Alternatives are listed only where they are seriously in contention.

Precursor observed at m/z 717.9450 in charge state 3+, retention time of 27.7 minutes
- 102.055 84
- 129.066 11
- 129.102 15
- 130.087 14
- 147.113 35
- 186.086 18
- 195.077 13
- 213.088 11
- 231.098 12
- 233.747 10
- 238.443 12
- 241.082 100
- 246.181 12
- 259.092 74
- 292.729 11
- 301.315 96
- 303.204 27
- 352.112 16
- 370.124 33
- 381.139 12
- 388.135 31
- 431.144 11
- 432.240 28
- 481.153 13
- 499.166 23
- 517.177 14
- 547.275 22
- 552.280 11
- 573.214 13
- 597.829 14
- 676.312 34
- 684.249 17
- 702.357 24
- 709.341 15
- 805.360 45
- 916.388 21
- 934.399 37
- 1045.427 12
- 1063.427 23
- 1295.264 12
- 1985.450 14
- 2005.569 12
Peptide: EEEEEGQEEEEEEDEGVK
Confidence: 99%
Mods: none
Formula: C84H126N20O46
Matched intensity: 68%
Protein match: Neurofilament medium polypeptide (Nefm, P08553)
Protein positions: 519-536
Protein's organism: Mus musculus
Stretches of unproven order: E5-E9
Peak identities:
b_2-H2O: 241.082
a_1: 102.055
b_2: 259.092
y_7: 805.360
y_8: 934.399
y_1: 147.113
y_6: 676.312
b_3-H2O: 370.124
b_3: 388.135
y_4: 432.240
y_3: 303.204
y_9: 1063.427
b_4-H2O: 499.166
y_5: 547.275
y_8-H2O: 916.388
internal GQ: 186.086
y_1-H2O: 129.102
b_4: 517.177
y_1-NH3: 130.087
y_9-H2O: 1045.427
y_2: 246.181
a_2: 231.098
internal EDEG: 431.144

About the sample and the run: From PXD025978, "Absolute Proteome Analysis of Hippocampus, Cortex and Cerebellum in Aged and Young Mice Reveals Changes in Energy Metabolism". Sampled organism(s): Mus musculus. Sample details: strain: C57BL/10J; extract: SDS lysate, MED FASP LysC and trypsin digest. The sample was digested using trypsin. Instrument = Q Exactive HF; fragmentation = HCD.